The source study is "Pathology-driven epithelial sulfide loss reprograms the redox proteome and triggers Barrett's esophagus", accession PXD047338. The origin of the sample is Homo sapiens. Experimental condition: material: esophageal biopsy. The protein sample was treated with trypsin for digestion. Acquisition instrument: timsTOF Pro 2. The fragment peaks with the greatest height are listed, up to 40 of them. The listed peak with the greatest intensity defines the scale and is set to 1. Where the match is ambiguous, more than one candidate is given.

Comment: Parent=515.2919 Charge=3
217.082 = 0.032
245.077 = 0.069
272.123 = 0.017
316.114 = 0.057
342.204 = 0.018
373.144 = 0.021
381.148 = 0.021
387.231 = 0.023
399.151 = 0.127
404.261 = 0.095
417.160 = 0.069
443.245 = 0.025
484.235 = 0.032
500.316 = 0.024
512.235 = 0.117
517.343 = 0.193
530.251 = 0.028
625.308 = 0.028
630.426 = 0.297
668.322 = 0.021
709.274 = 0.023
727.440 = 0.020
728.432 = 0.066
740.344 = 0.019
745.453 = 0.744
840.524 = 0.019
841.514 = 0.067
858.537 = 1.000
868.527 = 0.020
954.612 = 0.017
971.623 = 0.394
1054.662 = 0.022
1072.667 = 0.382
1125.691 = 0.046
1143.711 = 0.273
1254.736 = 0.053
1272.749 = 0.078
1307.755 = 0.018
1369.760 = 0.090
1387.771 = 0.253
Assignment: GVDEATIIDILTKR (confident, 99%)
Elemental formula: C67H118N18O23
Calculated mass: 1542.8617 Da
Precursor error: -5.1 ppm
Share of listed intensity explained: 90%
Bonds covered: 11 of 13
Protein: Annexin A1 (ANXA1, P04083)
Protein's organism: Homo sapiens
Precursor neutral mass: 1542.854 Da
Residues the ladder does not order: G1-V2, T12-K13
Peak labels: DE-CO internal 217.082, DE internal 245.077, b3+ 272.123, DEA internal 316.114, y3-NH3+ 387.231, y3+ 404.261, DEAT internal 417.160, TIID internal 443.245, y4-NH3+ 500.316, y4+ 517.343, y5+ 630.426, b7-H2O+ 668.322, y6-H2O+ 727.440, y6-NH3+ 728.432, y6+ 745.453, y7-H2O+ 840.524, y7-NH3+ 841.514, y7+ 858.537, y8+ 971.623, y9-H2O+ 1054.662, y9+ 1072.667, y10-H2O+ 1125.691, y10+ 1143.711, y11-H2O+ 1254.736, y11+ 1272.749, b13+ 1369.760, y12+ 1387.771